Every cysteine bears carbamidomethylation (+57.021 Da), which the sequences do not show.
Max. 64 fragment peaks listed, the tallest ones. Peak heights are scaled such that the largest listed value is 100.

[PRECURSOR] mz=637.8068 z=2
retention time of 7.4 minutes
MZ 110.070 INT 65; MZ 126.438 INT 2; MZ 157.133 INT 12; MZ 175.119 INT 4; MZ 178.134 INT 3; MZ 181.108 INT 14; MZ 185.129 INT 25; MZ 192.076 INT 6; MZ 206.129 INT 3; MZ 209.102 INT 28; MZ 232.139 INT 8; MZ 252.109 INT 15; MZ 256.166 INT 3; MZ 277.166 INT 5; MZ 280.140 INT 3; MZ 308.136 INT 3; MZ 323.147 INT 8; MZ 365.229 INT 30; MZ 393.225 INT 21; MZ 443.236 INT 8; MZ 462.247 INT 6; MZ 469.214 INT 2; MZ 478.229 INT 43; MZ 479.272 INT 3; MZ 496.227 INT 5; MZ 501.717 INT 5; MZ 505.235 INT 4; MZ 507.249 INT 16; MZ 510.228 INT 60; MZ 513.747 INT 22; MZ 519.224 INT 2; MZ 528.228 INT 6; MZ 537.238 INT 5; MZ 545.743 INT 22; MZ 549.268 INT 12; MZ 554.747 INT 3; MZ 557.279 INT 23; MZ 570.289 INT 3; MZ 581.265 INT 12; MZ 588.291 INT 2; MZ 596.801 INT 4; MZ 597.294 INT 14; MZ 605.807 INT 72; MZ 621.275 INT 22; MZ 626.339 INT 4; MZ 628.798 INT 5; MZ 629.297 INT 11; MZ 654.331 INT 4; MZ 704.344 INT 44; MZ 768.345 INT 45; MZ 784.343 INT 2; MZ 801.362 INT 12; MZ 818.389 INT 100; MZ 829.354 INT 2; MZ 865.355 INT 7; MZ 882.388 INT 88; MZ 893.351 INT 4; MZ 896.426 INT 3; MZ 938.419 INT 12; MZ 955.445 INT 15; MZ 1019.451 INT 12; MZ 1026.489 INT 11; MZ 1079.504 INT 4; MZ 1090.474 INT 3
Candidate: LAAHNFNGAM[Oxidation]GR
Confidence in the match: almost certain, 99%
Next best: none
Modifications: oxidation on M10
Precursor error: +0.4 ppm
Bonds covered: 9 of 11
Measured neutral mass: 1273.599 Da
Residues the ladder does not order: N7-A9
Assigned peaks: 110.070 (immonium H), 157.133 (a_2), 175.119 (y_1), 181.108 (internal-AH-CO), 185.129 (b_2), 209.102 (internal-AH), 232.139 (y_2), 252.109 (internal-HN), 256.166 (b_3), 280.140 (internal-AAH), 323.147 (internal-AHN), 365.229 (a_4), 393.225 (b_4), 443.236 (y_5-CH4SO), 478.229 (y_9-CH4SO²⁺), 501.717 (y_9-NH3²⁺), 510.228 (y_9²⁺), 513.747 (y_10-CH4SO²⁺), 537.238 (y_10-NH3²⁺), 545.743 (y_10²⁺), 549.268 (y_11-CH4SO²⁺), 557.279 (y_6-CH4SO), 581.265 (y_11²⁺), 605.807 (parent-CH4SO²⁺), 621.275 (y_6), 626.339 (a_6), 628.798 (parent-H2O²⁺), 629.297 (parent-NH3²⁺), 654.331 (b_6), 704.344 (y_7-CH4SO), 768.345 (y_7), 818.389 (y_8-CH4SO), 865.355 (y_8-NH3), 882.388 (y_8), 896.426 (b_9), 955.445 (y_9-CH4SO), 1019.451 (y_9), 1026.489 (y_10-CH4SO), 1090.474 (y_10)

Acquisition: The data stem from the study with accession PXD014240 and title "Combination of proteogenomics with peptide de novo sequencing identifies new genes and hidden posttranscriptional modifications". Species sampled: Sordaria macrospora. Sample conditions: strain: R19027 (wild type); genotype: wild type; genome: PRJNA391581; material: mycelium; time: 7 days; medium: BMM liquid medium; method: trypsin digestion, pH 8. Proteins were proteolysed with trypsin.